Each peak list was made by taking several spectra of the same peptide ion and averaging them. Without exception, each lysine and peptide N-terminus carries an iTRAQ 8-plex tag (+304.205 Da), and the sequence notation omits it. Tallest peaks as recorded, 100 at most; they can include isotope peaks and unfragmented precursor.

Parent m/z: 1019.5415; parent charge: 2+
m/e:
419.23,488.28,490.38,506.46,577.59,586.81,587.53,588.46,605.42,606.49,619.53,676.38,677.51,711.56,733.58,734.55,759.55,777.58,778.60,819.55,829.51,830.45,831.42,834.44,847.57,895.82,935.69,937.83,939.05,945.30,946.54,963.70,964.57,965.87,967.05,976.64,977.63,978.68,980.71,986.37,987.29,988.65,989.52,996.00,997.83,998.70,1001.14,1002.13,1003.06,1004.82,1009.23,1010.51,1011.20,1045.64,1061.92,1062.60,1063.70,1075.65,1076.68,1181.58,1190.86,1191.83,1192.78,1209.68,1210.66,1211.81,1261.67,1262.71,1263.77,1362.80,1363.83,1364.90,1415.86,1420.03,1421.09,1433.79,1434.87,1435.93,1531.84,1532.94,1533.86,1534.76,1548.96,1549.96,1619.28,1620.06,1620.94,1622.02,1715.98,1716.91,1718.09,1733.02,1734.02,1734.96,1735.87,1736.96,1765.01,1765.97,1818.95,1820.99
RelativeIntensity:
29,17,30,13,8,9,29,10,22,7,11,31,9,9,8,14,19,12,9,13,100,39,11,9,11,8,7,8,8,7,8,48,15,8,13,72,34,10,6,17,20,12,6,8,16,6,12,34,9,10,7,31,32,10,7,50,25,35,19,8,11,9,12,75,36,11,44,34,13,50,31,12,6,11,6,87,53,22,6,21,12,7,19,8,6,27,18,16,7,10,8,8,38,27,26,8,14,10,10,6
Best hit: NSVATGEVFPLESEVR
Estimated confidence: high
Modifications: only the fixed ones
Molecular formula: C82[13C]7H144N23[15N]O30
Calculated mass: 2037.0685 Da
Share of listed intensity explained: 63%
Cleavages seen: 11 of 15
Protein match: 3-isopropylmalate dehydratase small subunit 2 (SSU2, Q9ZW84)
Protein positions: 179-194
Species: Arabidopsis thaliana
Peak assignments: b1 at 419.23; b2-H2O at 488.28; y4 at 490.38; b2 at 506.46; a3 at 577.59; b3 at 605.42; b3 isotope at 606.49; b4 at 676.38; b4 isotope at 677.51; b5-H2O at 759.55; b5 at 777.58; y7 at 829.51; y7 isotope at 830.45; b6 at 834.44; a7 at 935.69; b7-NH3 at 946.54; b7 at 963.70; b7 isotope at 964.57; y8 at 976.64; y8 isotope at 977.63; parent-H2O^2 at 1010.51; b8-NH3 at 1045.64; b8 at 1062.60; b8 isotope at 1063.70; y9 at 1075.65; y9 isotope at 1076.68; b9-NH3 at 1192.78; b9 at 1209.68; b9 isotope at 1210.66; y11 at 1261.67; y11 isotope at 1262.71; y12 at 1362.80; y12 isotope at 1363.83; y13-H2O at 1415.86; y13 at 1433.79; y13 isotope at 1434.87; b12-NH3 at 1531.84; y14 at 1532.94; y14 isotope at 1533.86; b12 at 1548.96; b12 isotope at 1549.96; b14 at 1765.01; b14 isotope at 1765.97

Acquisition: In terms of species, the sample is from Arabidopsis thaliana. Fragment ions were generated by CID. Fragment m/z values are accurate only to about 0.5.